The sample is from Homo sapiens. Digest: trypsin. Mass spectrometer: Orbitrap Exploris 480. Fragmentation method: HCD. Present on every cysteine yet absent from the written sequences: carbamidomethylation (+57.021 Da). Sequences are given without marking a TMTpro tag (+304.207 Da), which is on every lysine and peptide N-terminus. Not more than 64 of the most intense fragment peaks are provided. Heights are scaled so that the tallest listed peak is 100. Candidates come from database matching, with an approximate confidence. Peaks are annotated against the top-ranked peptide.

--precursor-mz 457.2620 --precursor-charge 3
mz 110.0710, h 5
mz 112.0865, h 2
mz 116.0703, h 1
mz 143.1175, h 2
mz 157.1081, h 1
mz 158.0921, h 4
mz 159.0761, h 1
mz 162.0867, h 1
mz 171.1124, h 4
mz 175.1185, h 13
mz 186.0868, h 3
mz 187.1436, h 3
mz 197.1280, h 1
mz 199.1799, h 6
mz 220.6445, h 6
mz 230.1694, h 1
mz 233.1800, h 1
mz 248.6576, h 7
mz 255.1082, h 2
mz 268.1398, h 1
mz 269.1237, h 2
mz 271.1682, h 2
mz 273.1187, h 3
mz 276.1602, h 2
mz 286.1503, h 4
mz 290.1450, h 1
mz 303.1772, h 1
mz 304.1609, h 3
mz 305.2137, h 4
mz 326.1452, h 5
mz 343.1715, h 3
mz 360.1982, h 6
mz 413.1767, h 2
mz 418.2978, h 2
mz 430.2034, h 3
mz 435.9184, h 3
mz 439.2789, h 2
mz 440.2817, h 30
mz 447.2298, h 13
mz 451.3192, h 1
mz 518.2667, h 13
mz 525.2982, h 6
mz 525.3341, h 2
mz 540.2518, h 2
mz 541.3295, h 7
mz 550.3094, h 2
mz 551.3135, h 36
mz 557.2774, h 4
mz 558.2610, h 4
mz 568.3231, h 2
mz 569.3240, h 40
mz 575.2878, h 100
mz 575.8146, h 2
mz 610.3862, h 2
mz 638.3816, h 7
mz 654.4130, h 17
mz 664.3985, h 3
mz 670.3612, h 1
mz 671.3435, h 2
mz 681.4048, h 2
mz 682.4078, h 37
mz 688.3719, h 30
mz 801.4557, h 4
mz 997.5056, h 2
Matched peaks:
R-NH3 immonium	112.0865
int(IG-CO)	143.1175
y1-H2O	157.1081
y1-NH3	158.0921
int(AS)	159.0761
int(IG)	171.1124
y1	175.1185
int(GQ)	186.0868
int(SGQ-H2O)	255.1082
int(SGQ)	273.1187
y2-NH3	286.1503
y2	303.1772
whole tag	305.2137
y3-NH3	343.1715
y3	360.1982
y4-NH3	430.2034
a1	440.2817
y4	447.2298
y5	518.2667
a2	541.3295
b2-H2O	551.3135
y6-H2O	557.2774
y6-NH3	558.2610
b2	569.3240
y6	575.2878
a3	654.4130
b3-H2O	664.3985
y7-H2O	670.3612
y7-NH3	671.3435
b3	682.4078
y7	688.3719
y8	801.4557
Leading candidate: YTLIGASGQR
Conf.: 0.99
Molecular formula: C54[13C]7H101N15[15N]2O18 | Calculated monoisotopic mass: 1368.7686 Da | Cleavages seen: 8 of 9 | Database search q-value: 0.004 | Precursor neutral mass: 1368.764 Da | Specificity: one end was not made by the enzyme | Order taken from the database: Y1-T2